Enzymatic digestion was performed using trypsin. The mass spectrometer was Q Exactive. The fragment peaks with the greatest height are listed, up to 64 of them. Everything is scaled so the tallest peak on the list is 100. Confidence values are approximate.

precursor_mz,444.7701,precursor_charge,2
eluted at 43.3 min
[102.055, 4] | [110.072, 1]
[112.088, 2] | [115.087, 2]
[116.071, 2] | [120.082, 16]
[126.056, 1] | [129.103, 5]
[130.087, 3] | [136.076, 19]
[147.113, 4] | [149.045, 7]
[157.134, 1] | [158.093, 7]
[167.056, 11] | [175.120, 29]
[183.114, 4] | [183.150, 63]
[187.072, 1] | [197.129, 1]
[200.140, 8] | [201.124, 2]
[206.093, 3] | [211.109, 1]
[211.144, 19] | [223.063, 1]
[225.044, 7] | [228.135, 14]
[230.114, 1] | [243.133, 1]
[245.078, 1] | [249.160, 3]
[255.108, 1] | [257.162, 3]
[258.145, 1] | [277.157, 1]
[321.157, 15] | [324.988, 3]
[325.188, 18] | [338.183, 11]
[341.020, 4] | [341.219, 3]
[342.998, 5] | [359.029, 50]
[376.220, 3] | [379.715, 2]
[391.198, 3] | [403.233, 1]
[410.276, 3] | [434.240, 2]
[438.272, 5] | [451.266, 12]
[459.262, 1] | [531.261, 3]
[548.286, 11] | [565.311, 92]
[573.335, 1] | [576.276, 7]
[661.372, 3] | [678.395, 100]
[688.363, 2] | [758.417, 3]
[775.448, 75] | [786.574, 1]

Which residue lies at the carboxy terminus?
Arginine, written R.

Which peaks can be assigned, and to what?
175.120: y1 | 338.183: y2 | 451.266: y3 | 565.311: y4 | 678.395: y5 | 775.448: y6 | 211.144: b2 | 438.272: b4 | 158.093: y1-NH3 | 321.157: y2-NH3 | 434.240: y3-NH3 | 548.286: y4-NH3 | 661.372: y5-NH3 | 758.417: y6-NH3 | 379.715: y6-NH3^2 | 183.150: a2 | 410.276: a4 | 200.140: int LN-CO | 228.135: int LN | 249.160: int LY-CO | 277.157: int LY | 325.188: int PLN | 341.219: int LNL | 391.198: int NLY | 112.088: imm. R-NH3 | 136.076: imm. Y

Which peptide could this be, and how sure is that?
IPLNLYR
Probability correct: 0.99